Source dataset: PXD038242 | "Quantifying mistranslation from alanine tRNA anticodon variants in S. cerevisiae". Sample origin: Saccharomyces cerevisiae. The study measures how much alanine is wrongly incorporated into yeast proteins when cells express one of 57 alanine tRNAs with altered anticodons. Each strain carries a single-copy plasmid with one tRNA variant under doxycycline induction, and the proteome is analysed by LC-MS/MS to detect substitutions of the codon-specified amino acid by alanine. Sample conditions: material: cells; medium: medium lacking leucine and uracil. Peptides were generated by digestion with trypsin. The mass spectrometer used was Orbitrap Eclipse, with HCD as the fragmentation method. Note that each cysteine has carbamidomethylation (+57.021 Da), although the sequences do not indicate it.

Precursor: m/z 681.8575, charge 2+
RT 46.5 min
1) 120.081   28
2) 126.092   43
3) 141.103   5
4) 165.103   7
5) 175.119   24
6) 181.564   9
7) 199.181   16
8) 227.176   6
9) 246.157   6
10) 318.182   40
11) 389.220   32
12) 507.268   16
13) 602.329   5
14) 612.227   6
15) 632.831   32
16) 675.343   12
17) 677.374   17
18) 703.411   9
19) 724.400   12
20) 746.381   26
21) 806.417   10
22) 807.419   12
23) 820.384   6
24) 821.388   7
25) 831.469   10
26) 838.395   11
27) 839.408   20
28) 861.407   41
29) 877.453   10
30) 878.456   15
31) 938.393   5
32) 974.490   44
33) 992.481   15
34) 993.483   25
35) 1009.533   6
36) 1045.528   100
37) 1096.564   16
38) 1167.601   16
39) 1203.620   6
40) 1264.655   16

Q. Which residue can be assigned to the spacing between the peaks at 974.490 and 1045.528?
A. That is a gap of 71.038, so it matches alanine (A) (residue mass 71.037).

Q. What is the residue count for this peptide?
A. The peptide has 12 residues.

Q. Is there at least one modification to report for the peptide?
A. Yes, namely acetylation on K2.

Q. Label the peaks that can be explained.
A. imm(F) at 120.081 | imm(K(ac)-NH3) at 126.092 | y1 at 175.119 | b2 at 318.182 | b3 at 389.220 | y6 at 675.343 | y7 at 746.381 | y8 at 861.407 | y9 at 974.490 | y10 at 1045.528

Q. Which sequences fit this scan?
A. FK(+42.01)ALDASNAIDR (0.98)

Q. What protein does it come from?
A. Replication factor C subunit 2 (RFC2, P40348), residues 189 to 200.

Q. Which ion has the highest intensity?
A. m/z 1045.528 is due to y10, that is, the last 10 residues (ALDASNAIDR), charge 1+.